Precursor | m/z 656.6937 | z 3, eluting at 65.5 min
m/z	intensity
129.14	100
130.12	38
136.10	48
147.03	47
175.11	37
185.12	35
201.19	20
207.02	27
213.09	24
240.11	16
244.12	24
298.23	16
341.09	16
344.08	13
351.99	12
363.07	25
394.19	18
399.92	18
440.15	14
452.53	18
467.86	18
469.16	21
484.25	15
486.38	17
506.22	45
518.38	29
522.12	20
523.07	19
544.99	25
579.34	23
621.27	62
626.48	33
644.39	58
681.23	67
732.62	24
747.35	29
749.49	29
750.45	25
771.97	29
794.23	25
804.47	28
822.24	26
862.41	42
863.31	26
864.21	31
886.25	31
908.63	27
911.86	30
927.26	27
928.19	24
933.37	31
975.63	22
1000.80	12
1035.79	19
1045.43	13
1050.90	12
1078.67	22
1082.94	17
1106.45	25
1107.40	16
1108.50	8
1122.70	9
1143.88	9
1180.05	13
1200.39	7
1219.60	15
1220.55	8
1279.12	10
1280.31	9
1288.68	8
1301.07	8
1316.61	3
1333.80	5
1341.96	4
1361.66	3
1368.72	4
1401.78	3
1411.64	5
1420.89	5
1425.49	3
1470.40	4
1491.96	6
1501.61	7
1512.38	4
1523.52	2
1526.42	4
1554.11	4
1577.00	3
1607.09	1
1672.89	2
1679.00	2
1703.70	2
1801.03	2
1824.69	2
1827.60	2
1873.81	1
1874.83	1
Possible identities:
1) IQARPDPEQALKDFLAR: 99%
Formula: C87H142N26O26; Share of listed intensity explained: 32%; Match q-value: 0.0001; Observed mass: 1967.059 Da; Order not fixed by the main ion series: I1-Q2, A3-R4, P5-D6, P7-Q9, F14-A16
Marked peaks: 175.11 y(1), 341.09 b(6)++ or y(3)-H2O, 469.16 b(4), 506.22 y(4), 518.38 b(9)++, 544.99 b(10)-H2O++, 621.27 y(5), 644.39 y(11)++, 681.23 b(6), 749.49 y(6), 862.41 y(7), 863.31 y(7) 13C, 864.21 y(15)++, 933.37 y(8), 1106.45 b(10), 1107.40 b(10) 13C, 1219.60 b(11), 1220.55 b(11) 13C

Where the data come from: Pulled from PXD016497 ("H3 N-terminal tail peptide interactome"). The material is from Xenopus laevis. Sample conditions: material: egg extract; extract: biotinylated H3.3 N-terminal tail peptide pull-down, streptavidin beads. Digestion enzyme: trypsin. The mass spectrometer used was Orbitrap Fusion, with HCD as the fragmentation method. Fragment masses are of low resolution, good to about 0.5 m/z.